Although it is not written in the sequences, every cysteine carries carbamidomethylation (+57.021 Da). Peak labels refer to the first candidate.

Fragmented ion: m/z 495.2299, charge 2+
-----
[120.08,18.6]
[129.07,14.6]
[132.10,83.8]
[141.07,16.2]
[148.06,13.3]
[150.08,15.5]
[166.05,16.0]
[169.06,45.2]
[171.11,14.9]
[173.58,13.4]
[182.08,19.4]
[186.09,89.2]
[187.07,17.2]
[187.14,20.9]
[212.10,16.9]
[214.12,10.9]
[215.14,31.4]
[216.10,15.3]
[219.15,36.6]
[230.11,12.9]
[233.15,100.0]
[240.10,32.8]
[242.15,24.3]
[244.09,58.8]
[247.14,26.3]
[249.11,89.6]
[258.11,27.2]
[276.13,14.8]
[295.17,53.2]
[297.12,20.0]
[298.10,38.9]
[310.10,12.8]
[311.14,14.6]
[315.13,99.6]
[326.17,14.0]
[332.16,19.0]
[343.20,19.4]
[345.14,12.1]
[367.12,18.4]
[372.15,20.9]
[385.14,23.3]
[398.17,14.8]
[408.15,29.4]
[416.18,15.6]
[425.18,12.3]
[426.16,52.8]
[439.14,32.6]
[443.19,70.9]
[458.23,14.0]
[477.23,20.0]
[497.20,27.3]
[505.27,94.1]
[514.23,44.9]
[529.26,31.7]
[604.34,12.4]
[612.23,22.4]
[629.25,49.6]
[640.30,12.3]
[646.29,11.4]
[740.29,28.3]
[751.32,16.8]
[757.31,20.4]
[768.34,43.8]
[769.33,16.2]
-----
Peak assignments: y1 +L at 132.10; y2 +T at 233.15; b2 +AN at 186.09; b3 +E at 315.13; b4 +Q at 443.19; b5 +A at 514.23; b6 +D at 629.25; b7 +Q at 757.31; y2-H2O at 215.14; y3-H2O at 343.20; y4-H2O at 458.23; y5-H2O at 529.26; b2-NH3 at 169.06; b3-H2O at 297.12; b3-NH3 at 298.10; b4-H2O at 425.18; b4-NH3 at 426.16; b5-NH3 at 497.20; b6-NH3 at 612.23; AD internal at 187.07; QT-H2O internal at 212.10; NE-CO internal at 216.10; QT internal at 230.11; EQ-H2O internal at 240.10; NE internal at 244.09; EQ internal at 258.11; DQT internal at 345.14; NEQ internal at 372.15; ADQT internal at 416.18
Peptide candidates:
  ANEQADQTL, 99%
PTMs: none | Calculated mass: 988.4462 Da | Error: -0.9 ppm | Intensity explained: 56% | Bond coverage: 7 of 8 | Precursor neutral mass: 988.445 Da | Peptide ends: one end was not made by the enzyme | Residues the ladder does not order: A1-N2

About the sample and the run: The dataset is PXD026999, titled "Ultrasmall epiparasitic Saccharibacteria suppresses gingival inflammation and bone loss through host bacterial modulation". organism=Schaalia odontolytica. The sample: material: cell wall; medium: brain heart infusion (BHI) broth; time: 24 h growth; extract: mutanolysin-released cell wall proteins. The proteins underwent trypsin digestion. Note that the instrument was Orbitrap Fusion.